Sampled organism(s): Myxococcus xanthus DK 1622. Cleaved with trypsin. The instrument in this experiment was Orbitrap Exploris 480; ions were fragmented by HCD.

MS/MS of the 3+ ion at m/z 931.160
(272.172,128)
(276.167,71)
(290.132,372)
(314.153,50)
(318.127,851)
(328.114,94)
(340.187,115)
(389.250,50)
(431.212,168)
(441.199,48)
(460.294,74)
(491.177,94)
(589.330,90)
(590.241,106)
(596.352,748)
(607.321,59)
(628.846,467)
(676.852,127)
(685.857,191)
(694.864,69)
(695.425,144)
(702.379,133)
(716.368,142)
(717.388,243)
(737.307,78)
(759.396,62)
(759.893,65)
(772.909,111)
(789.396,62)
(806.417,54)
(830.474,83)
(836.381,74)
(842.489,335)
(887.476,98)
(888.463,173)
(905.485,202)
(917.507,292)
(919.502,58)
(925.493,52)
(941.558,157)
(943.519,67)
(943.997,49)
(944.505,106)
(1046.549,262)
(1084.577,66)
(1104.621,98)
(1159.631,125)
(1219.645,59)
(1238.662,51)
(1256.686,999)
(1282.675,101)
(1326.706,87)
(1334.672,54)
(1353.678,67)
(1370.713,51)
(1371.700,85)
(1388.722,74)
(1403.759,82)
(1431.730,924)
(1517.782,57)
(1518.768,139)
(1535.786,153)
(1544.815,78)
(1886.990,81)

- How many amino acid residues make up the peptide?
  Peptide length = 26 residues.

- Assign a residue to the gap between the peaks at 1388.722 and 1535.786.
  The step is 147.064; phenylalanine (F) has residue mass 147.068 and matches it.

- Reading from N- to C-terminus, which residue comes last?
  Arginine, written R.

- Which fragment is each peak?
  y_2 +TR at 276.167 | y_3 +L at 389.250 | y_4 +A at 460.294 | y_5 +E at 589.330 | y_6 +Q at 717.388 | y_7 +I at 830.474 | y_8 +S at 917.507 | y_9 +E at 1046.549 | y_10 +L at 1159.631 | y_11 +P at 1256.686 | y_11^2 at 628.846 | y_12 +F at 1403.759 | y_12^2 at 702.379 | y_17 at 1886.990 | y_17^2 at 943.997 | y_24^2 at 1282.675 | b_8 at 806.417 | b_9 +V at 905.485 | b_14 at 1388.722 | b_14^2 at 694.864 | b_15 +F at 1535.786 | y_14-NH3^2 at 772.909 | b_8-NH3 at 789.396 | b_9-H2O at 887.476 | b_9-NH3 at 888.463 | b_11-NH3 at 1084.577 | b_12-NH3^2 at 607.321 | b_14-H2O at 1370.713 | b_14-NH3 at 1371.700 | b_14-H2O^2 at 685.857 | b_15-H2O at 1517.782 | b_15-NH3 at 1518.768 | b_15-H2O^2 at 759.396 | parent-NH3^3 at 925.493 | PLE internal at 340.187 | b_15-H2O^2+i at 759.893 | y_17^2+i at 944.505

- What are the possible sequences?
  QVAEGALHVPVEGTFPLESIQEALTR
Assignment confidence: almost certain, 99%
Competing matches: n/a
Likely also present: MWLPDDYVFVPQVPR [z=2] - y_2 at 272.172 | b_2 at 318.127 | b_3 at 431.212 | y_5 at 596.352 | y_6 at 695.425 | y_7 at 842.489 | y_8 at 941.558 | y_9 at 1104.621 | y_10 at 1219.645 | y_11 at 1334.672 | y_12 at 1431.730 | y_13 at 1544.815